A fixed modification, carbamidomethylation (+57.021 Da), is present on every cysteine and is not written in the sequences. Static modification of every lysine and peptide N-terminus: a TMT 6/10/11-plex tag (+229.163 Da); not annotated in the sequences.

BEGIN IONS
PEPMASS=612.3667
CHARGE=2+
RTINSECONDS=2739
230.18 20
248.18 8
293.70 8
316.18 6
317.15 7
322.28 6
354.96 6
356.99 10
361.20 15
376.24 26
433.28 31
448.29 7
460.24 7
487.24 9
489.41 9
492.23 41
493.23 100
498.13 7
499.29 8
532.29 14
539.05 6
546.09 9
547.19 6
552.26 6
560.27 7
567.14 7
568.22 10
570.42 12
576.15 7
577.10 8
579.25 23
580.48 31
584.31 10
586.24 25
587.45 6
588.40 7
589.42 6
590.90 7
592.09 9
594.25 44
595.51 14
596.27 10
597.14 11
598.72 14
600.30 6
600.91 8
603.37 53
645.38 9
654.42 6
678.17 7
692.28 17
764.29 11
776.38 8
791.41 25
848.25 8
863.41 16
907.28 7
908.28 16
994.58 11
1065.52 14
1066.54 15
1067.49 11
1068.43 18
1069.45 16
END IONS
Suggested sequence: MSMLVGK (very strong, 99%)
PTMs: only the fixed ones | Chemical formula: C48[13C]8H100N10[15N]2O13S2 | Theoretical neutral mass: 1222.7183 Da | Precursor error: +0.4 ppm | Intensity explained: 27% | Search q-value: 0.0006 | Organism: Homo sapiens
Ion assignments: b_1 at 361.20, y_1 at 376.24, y_2 at 433.28, b_2 at 448.29, y_3 at 532.29, b_3 at 579.25, precursor-18^2 at 603.37, y_4 at 645.38, b_4 at 692.28, y_5 at 776.38, b_5 at 791.41, y_6 at 863.41

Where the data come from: Biological source: Homo sapiens. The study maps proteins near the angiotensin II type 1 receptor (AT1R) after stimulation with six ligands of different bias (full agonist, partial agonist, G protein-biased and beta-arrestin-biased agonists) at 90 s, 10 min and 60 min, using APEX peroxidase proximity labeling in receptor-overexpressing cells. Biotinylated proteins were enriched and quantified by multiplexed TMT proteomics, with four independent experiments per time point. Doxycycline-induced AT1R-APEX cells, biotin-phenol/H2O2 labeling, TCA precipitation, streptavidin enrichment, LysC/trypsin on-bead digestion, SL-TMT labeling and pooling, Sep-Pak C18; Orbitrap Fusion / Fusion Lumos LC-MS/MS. Sample conditions: material: cells (streptavidin-enriched proximity-labeled proteins); genotype: doxycycline-inducible AT1R-APEX overexpression; extract: biotin-streptavidin enrichment; method: TMT multiplexed labeling, Orbitrap. The proteins were cleaved with trypsin. Fragmentation technique: CID. Expect fragment mass errors of up to 0.5 m/z.